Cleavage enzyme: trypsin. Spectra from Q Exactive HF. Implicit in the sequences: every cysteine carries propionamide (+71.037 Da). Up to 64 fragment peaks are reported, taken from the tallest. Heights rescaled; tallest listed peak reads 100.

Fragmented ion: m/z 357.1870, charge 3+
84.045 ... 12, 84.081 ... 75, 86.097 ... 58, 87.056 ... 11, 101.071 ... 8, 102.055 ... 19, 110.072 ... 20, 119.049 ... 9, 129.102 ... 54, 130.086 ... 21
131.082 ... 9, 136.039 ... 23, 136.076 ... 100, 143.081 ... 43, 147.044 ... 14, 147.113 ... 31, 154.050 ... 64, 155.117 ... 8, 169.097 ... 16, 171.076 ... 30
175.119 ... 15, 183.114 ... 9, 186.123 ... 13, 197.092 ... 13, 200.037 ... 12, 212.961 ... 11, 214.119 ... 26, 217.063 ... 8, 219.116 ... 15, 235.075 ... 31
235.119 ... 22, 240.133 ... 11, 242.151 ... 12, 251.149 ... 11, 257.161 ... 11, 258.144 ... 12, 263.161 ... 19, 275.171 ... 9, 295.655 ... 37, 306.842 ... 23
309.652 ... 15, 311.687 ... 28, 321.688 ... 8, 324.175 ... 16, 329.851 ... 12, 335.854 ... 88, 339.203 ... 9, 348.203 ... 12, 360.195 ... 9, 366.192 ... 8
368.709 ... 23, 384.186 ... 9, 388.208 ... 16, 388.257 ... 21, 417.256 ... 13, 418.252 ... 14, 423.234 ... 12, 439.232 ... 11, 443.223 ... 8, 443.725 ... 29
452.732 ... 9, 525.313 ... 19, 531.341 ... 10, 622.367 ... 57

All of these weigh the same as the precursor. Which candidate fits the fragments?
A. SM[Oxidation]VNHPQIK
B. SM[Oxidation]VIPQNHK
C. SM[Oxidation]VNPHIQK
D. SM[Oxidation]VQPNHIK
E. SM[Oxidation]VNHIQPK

Selected: C, SM[Oxidation]VNPHIQK. Matches among the b and y ions: 6 for A, 3 for B, 9 for C, 3 for D and 5 for E.

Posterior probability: 99%
Fragment ions: 147.113 (y1 +K), 275.171 (y2 +Q), 388.257 (y3 +I), 525.313 (y4 +H), 263.161 (y4^2), 622.367 (y5 +P), 311.687 (y5^2), 368.709 (y6^2 +N), 235.075 (b2 +SM[Oxidation]), 129.102 (y1-18), 130.086 (y1-17), 257.161 (y2-18), 258.144 (y2-17), 360.195 (y6-17^2), 171.076 (b2-64), 217.063 (b2-18), 384.186 (b4-64), 335.854 (prec-64^3), 348.203 (internal PHI), 84.045 (Imm-Q-17), 84.081 (Imm-K-17), 86.097 (Imm-L/I), 87.056 (Imm-N), 101.071 (Imm-Q), 110.072 (Imm-H)